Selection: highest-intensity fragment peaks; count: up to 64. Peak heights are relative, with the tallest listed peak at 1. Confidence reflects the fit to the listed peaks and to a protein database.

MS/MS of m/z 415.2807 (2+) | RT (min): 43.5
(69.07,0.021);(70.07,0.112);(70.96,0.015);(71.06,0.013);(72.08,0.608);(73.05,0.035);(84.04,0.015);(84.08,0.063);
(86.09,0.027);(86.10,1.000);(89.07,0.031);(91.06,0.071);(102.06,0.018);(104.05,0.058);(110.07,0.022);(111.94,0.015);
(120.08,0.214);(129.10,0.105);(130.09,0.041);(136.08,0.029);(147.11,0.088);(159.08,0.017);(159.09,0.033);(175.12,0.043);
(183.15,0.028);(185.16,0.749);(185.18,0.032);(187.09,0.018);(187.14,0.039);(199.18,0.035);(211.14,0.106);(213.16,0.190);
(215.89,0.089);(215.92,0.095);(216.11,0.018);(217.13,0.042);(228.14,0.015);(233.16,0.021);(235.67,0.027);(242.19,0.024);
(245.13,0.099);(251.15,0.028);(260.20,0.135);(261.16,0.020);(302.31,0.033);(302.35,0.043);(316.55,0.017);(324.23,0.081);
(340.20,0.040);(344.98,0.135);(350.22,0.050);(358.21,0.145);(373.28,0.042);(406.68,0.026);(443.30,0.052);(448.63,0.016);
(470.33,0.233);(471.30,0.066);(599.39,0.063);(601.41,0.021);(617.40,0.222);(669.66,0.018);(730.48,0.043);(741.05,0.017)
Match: VIFPLIK [99%]
Modifications: none
Precursor mass error: -0.6 ppm
Explained intensity: 77%
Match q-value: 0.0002
Residues the ladder does not order: none
Assignments: immonium P (70.07), immonium V (72.08), immonium K-NH3 (84.08), immonium L/I (86.10), immonium F (120.08), y1-H2O (129.10), y1-NH3 (130.09), y1 (147.11), internal PL-CO (183.15), a2 (185.16), internal PL (211.14), b2 (213.16), internal FP-CO (217.13), internal IF-CO (233.16), y4++ (235.67), y2-H2O (242.19), internal FP (245.13), y2 (260.20), internal IF (261.16), internal PLI (324.23), internal IFP (358.21), y3 (373.28), y4 (470.33), internal IFPL (471.30), y5 (617.40), y6 (730.48)

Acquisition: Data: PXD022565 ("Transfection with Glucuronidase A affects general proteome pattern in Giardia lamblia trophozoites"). The sample was taken from Giardia duodenalis assemblage B. Conditions of this sample: strain: WBC6; material: trophozoites; genotype: wild type (untransfected); medium: modified TYI-S-33. Cleaved with trypsin. The peptide ions were fragmented by HCD; the mass spectrometer was Q Exactive HF.